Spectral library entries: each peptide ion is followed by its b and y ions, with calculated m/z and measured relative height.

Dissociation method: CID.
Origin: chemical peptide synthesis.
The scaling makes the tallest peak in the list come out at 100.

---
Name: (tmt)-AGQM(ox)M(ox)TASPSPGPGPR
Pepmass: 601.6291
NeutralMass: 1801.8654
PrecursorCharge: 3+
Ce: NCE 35
mz_array: [764.405, 851.437, 580.320, 426.246, 382.706, 290.664, 633.323, 952.443, 1039.475, 512.265, 486.287, 585.782, 667.352, 922.474, 483.267, 881.406, 780.358, 1223.560, 301.207, 272.172, 329.193, 334.180, 461.741, 659.300, 1023.522, 213.627, 358.229, 723.329]
intensity_array: [100, 60, 50, 39, 32, 17, 13, 13, 13, 12, 10, 10, 10, 8, 7, 6, 5, 5, 4, 2, 2, 2, 2, 2, 2, 1, 1, 1]
ion: ["y8", "y9", "y6", "y4", "y8++", "y6++", "b4", "b7", "b8", "y11++", "b3", "y12++", "y7", "y10", "y5", "b6", "b5", "b10", "b1", "y2", "y3", "y7++", "y10++", "y13++", "y11", "y4++", "b2", "y14++"]

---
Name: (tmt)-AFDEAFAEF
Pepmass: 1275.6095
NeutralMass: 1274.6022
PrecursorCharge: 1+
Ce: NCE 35
mz_array: [1110.531, 910.451, 981.488, 563.303, 763.382, 692.345, 448.276]
intensity_array: [100, 65, 64, 46, 42, 31, 4]
ion: ["b8", "b6", "b7", "b3", "b5", "b4", "b2"]

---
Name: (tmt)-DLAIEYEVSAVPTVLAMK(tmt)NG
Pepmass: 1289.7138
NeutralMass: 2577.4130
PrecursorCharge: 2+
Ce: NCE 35
mz_array: [1159.671, 1419.757, 1162.619, 1258.739, 1063.551, 1416.808, 642.402, 1249.651, 1329.776, 1515.877, 771.445, 934.508, 529.318, 862.502, 1195.176, 1516.810, 1644.919, 1807.983, 1117.619, 678.381, 1252.198, 1320.688, 1937.025, 458.281, 749.418, 969.016, 1061.077, 1062.618, 547.340, 904.495, 961.570, 758.442, 1901.047]
intensity_array: [100, 45, 41, 28, 24, 23, 15, 14, 13, 12, 11, 10, 8, 8, 7, 7, 7, 7, 6, 5, 5, 5, 4, 3, 3, 3, 3, 3, 2, 2, 2, 1, 1]
ion: ["y9", "b11", "b8", "y10", "b7", "y12", "b4", "b9", "y11", "y13", "b5", "b6", "b3", "y6", "b18++", "b12", "y14", "y15", "y19++", "y4", "b19++", "b10", "y16", "b2", "y5", "y16++", "y18++", "y8", "y3", "y15++", "y7", "y13++", "b16"]

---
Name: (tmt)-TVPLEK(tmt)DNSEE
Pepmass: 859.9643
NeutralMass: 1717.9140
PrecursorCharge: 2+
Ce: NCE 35
mz_array: [621.379, 1289.642, 786.438, 430.286, 331.218, 694.859, 950.463, 769.466, 1388.711, 563.865, 640.423, 678.400, 721.916, 645.325, 540.256, 1192.589, 1079.505, 1241.751, 527.339, 1126.724, 475.735, 596.798]
intensity_array: [100, 76, 59, 37, 23, 15, 15, 14, 11, 10, 10, 10, 7, 6, 5, 4, 3, 3, 2, 2, 1, 1]
ion: ["b7++", "y9", "b10++", "b2", "b1", "y10++", "y6", "b5", "y10", "b6++", "b4", "b8++", "b9++", "y9++", "y7++", "y8", "y7", "b7", "b3", "b6", "y6++", "y8++"]

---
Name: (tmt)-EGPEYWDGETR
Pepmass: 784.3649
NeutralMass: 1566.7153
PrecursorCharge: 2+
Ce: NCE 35
mz_array: [1106.499, 462.231, 763.337, 642.330, 276.167, 1292.563, 991.472, 1209.517, 926.400, 805.393, 359.213, 1152.496, 416.234, 513.287, 577.258, 1393.611, 605.262, 1055.443, 1163.521]
intensity_array: [100, 76, 46, 34, 26, 25, 24, 23, 18, 10, 9, 7, 6, 6, 6, 4, 3, 2, 2]
ion: ["b7", "y4", "y6", "b4", "y2", "b9", "b6", "y10", "y7", "b5", "b1", "y9", "b2", "b3", "y5", "b10", "y10++", "y8", "b8"]

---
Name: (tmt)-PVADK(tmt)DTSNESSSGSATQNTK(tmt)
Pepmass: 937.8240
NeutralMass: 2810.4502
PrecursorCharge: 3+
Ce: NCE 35
mz_array: [542.824, 1100.558, 758.406, 612.355, 820.473, 996.500, 917.465, 801.922, 845.438, 1296.659, 888.954, 1727.824, 1035.563, 591.366, 719.425, 891.510, 960.981, 1209.627, 1168.074, 1193.590, 1047.024, 1111.053, 1122.595, 376.276, 693.885, 978.542, 1158.072, 1218.598, 477.323, 921.929, 426.291, 1084.640, 497.328, 593.348, 813.892, 1515.806, 485.310, 864.416, 1185.688, 1243.125, 1425.702, 1539.745, 636.864, 969.613, 1272.720, 1386.763, 1626.777, 1602.838, 1842.851]
intensity_array: [100, 76, 53, 51, 37, 32, 31, 28, 25, 25, 24, 24, 22, 21, 21, 21, 21, 21, 19, 19, 16, 16, 16, 13, 12, 12, 12, 12, 10, 10, 9, 7, 6, 6, 6, 6, 4, 4, 4, 4, 4, 4, 3, 3, 3, 3, 3, 1, 1]
ion: ["b6++", "y17++", "b10++", "b4", "y5", "b16++", "b14++", "b11++", "b12++", "y11", "b13++", "y15", "y8", "y3", "y4", "y6", "b15++", "y10", "b19++", "y19++", "b17++", "b18++", "y9", "y1", "b9++", "y7", "y18++", "b20++", "y2", "y16++", "b2", "b6", "b3", "b7++", "y14++", "b10", "b5++", "y15++", "b7", "y20++", "y12", "y13", "b8++", "b5", "b8", "b9", "y14", "b11", "y16"]

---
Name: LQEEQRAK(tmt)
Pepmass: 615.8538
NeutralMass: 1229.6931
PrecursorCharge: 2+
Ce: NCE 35
mz_array: [366.240, 447.313, 376.276, 430.761, 559.312, 495.283, 855.432, 242.150, 784.395, 989.558, 731.473, 371.193, 860.515, 428.220, 500.235, 392.701]
intensity_array: [100, 51, 43, 43, 28, 18, 16, 14, 14, 14, 8, 7, 7, 5, 3, 1]
ion: ["y4++", "y2", "y1", "y5++", "y7++", "y6++", "b7", "b2", "b6", "y6", "y4", "b3", "y5", "b7++", "b4", "b6++"]

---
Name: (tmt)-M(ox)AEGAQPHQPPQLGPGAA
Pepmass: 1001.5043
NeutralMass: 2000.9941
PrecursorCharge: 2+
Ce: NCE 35
mz_array: [807.436, 1195.573, 956.980, 833.402, 844.425, 815.914, 1067.514, 1169.606, 759.372, 935.495, 1425.723, 921.462, 613.330, 710.383, 485.272, 577.285, 598.290, 705.344, 315.166, 372.188, 377.206, 695.343, 713.365, 892.951, 930.455, 1297.665, 1554.766, 1630.821, 634.307, 777.887, 1072.553, 1517.737, 1625.803]
intensity_array: [100, 67, 26, 21, 20, 19, 14, 13, 10, 6, 6, 5, 4, 4, 3, 3, 3, 3, 2, 2, 2, 2, 2, 2, 2, 2, 2, 2, 1, 1, 1, 1, 1]
ion: ["y9", "b9", "b17++", "b6", "b14++", "b13++", "b8", "y12", "b12++", "y10", "y15", "b16++", "y7", "y8", "y6", "b3", "b9++", "b5", "y4", "y5", "b1", "b11++", "y15++", "b15++", "b7", "y13", "y16", "b13", "b4", "y16++", "y11", "b12", "y17"]

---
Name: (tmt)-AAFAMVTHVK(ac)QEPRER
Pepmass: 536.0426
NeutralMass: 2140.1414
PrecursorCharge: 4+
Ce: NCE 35
mz_array: [661.352, 610.828, 792.924, 279.161, 721.390, 590.350, 710.886, 441.237, 407.712, 492.765, 519.313, 474.260, 517.940, 542.299, 664.373, 656.351, 776.407, 820.459, 579.321, 728.403, 921.507, 557.315, 529.786, 613.336, 175.119, 230.635, 372.244, 686.358, 485.938, 614.321, 304.162, 443.251, 528.952, 811.925, 343.683, 460.263, 814.417, 885.459]
intensity_array: [100, 66, 45, 41, 37, 35, 35, 31, 25, 19, 18, 16, 15, 14, 14, 13, 12, 11, 9, 9, 8, 7, 5, 5, 4, 4, 4, 4, 3, 3, 2, 2, 2, 2, 1, 1, 1, 1]
ion: ["y10++", "y9++", "b12++", "y4++", "b5", "b4", "y11++", "y10+++", "y6++", "y7++", "b3", "y11+++", "y12+++", "y8++", "b10++", "b15+++", "y12++", "b6", "b9++", "b11++", "b7", "y4", "b8++", "b14+++", "y1", "y3++", "b2", "y5", "b11+++", "y15+++", "y2", "b10+++", "b12+++", "y13++", "y5++", "y3", "y6", "y14++"]

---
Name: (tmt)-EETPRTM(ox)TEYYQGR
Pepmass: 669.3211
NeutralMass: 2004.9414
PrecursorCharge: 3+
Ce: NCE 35
mz_array: [488.255, 916.416, 686.356, 823.882, 759.854, 589.303, 887.911, 815.368, 421.732, 523.262, 742.350, 359.213, 458.712, 709.330, 660.819, 360.199, 545.774, 408.188, 472.256, 596.297, 582.753, 842.457, 1164.499, 232.140, 343.666, 1063.451]
intensity_array: [100, 70, 63, 60, 57, 43, 41, 34, 30, 26, 26, 23, 20, 20, 17, 9, 9, 7, 7, 7, 6, 6, 6, 4, 4, 3]
ion: ["b2", "y7", "b4", "b11++", "y12++", "b3", "b12++", "y6", "b5++", "y4", "b10++", "b1", "y7++", "y11++", "b9++", "y3", "b7++", "y6++", "b6++", "b8++", "y9++", "b5", "y9", "y2", "y5++", "y8"]

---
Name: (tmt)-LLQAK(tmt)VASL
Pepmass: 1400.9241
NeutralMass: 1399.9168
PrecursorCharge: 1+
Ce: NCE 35
mz_array: [1111.760, 1012.692, 1182.797, 1269.829, 1058.677, 584.397, 817.534, 945.593, 655.434, 746.497, 456.338]
intensity_array: [100, 99, 83, 49, 19, 10, 10, 10, 8, 8, 3]
ion: ["b6", "b5", "b7", "b8", "y8", "b3", "y6", "y7", "b4", "y5", "b2"]

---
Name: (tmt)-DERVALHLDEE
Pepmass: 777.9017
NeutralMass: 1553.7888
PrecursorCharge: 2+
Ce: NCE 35
mz_array: [639.854, 704.375, 525.798, 582.340, 345.197, 1210.606, 913.530, 642.273, 755.357, 630.341, 800.446, 1081.564, 474.240, 729.409, 1050.589, 457.269, 605.807, 826.394, 925.463]
intensity_array: [100, 19, 13, 13, 12, 12, 8, 7, 5, 4, 3, 3, 2, 2, 2, 1, 1, 1, 1]
ion: ["b9++", "b10++", "b7++", "b8++", "b1", "y10", "b6", "y5", "y6", "b3", "b5", "y9", "b2", "b4", "b7", "b6++", "y10++", "y7", "y8"]